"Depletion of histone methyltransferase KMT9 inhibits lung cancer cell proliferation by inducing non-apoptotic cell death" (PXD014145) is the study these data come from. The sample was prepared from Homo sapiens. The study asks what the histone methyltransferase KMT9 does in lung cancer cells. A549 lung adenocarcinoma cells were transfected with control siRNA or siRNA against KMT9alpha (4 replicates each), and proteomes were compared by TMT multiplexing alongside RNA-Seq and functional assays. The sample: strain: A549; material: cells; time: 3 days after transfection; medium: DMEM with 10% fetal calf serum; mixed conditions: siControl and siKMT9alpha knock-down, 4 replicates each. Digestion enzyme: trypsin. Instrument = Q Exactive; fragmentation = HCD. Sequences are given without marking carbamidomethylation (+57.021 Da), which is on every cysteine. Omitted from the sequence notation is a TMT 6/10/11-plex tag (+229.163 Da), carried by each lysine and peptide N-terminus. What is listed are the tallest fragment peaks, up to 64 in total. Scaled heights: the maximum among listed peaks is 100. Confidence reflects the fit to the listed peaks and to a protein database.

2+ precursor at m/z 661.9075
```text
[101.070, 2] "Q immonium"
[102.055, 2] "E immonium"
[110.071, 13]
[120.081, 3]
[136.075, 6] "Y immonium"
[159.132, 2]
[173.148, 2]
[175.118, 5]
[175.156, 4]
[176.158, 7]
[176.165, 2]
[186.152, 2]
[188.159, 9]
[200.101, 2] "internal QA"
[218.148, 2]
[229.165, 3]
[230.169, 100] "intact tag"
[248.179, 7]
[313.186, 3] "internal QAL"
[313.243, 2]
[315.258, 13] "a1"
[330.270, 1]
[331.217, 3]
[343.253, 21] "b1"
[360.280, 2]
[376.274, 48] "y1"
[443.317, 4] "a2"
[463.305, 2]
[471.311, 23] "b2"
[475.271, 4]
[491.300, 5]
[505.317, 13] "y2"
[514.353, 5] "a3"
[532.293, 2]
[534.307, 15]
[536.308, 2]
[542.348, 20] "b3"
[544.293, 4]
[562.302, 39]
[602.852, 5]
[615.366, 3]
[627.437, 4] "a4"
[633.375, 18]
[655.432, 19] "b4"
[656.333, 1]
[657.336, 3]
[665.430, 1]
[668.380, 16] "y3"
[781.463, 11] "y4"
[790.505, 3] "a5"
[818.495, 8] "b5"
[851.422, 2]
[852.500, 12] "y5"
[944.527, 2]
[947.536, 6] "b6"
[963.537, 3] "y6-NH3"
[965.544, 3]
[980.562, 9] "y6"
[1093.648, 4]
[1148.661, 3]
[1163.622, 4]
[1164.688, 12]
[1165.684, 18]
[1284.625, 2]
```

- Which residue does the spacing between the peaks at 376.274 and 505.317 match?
  They sit 129.043 apart, and that matches glutamate (E) (residue mass 129.043).

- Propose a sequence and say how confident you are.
  LQALYEK (99%)

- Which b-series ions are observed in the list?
  b1, b2, b3, b4, b5 and b6.